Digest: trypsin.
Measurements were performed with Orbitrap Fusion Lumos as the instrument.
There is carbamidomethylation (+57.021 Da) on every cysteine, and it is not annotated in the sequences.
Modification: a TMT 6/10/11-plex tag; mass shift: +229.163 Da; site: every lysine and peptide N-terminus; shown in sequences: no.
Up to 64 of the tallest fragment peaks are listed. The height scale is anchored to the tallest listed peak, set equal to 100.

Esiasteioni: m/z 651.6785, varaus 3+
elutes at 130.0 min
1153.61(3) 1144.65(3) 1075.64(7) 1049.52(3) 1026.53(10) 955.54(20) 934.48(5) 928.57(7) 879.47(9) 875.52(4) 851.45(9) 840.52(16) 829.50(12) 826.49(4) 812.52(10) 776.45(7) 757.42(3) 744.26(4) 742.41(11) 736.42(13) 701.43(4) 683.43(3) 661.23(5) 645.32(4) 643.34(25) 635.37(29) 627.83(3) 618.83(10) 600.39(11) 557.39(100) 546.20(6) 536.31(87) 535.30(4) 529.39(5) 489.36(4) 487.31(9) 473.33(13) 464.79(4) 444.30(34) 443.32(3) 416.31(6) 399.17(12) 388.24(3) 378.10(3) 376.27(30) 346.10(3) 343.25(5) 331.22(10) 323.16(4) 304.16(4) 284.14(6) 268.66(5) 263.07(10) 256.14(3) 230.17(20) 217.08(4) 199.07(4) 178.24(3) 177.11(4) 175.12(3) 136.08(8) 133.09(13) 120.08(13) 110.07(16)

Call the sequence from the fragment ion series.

For the precursor at m/z 651.6785 in charge state 3+, the neutral mass is 1952.014 Da.

y ladder, read from the C-terminal end, beginning with water plus a proton (19.018):
y1 376.27: +357.25 = K(+229.16)
y2 536.31: +160.04 = C(+57.02)
y3 635.37: +99.06 = V
y4 736.42: +101.05 = T
y5 851.45: +115.03 = D
Interval from the last y ion to the full peptide (MH+): 1101.57 = a gap, left open

Stepping through the b ions from the N-terminus, beginning from a proton (1.007):
b1 331.22: +330.21 = T with the terminal +229.16
b2 444.30: +113.08 = L/I
b3 557.39: +113.09 = L/I
b5 840.52: +283.13 = tentatively P + W, order unknown
b6 955.54: +115.02 = D

Joining the ladders at b 955.54 and y 851.45: 147.04 = M(+15.99)

Sequence with mass gaps: TLL[283.13]DM[Oxidation]DTVCK. Each L may be isoleucine.

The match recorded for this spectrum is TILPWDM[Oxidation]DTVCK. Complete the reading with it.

- PW: calculated 283.132, observed 283.13
Peptide mass: 1952.015 Da (calculated).

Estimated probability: 99%
Identified fragments: 199.07 internal DT-18; 217.08 internal DT; 230.17 intact tag; 256.14 internal PW-28; 263.07 internal DM[Oxidation]; 268.66 y2^2; 284.14 internal PW; 331.22 b1; 376.27 y1; 378.10 internal DM[Oxidation]D; 399.17 internal PWD; 416.31 a2; 444.30 b2; 529.39 a3; 536.31 y2; 546.20 internal PWDM[Oxidation]; 557.39 b3; 635.37 y3; 661.23 internal PWDM[Oxidation]D; 736.42 y4; 812.52 a5; 840.52 b5; 851.45 y5; 934.48 y6-64; 955.54 b6; 1049.52 y7-64; 1153.61 b8-64
Likely co-fragmented peptide: ASVITQVFHVPLEER (3+, m/z 652.04): 175.12 y1; 304.16 y2; 388.24 b2; 487.31 b3; 600.39 b4; 643.34 y5; 701.43 b5; 742.41 y6; 829.50 b6; 879.47 y7; 928.57 b7; 1026.53 y8; 1075.64 b8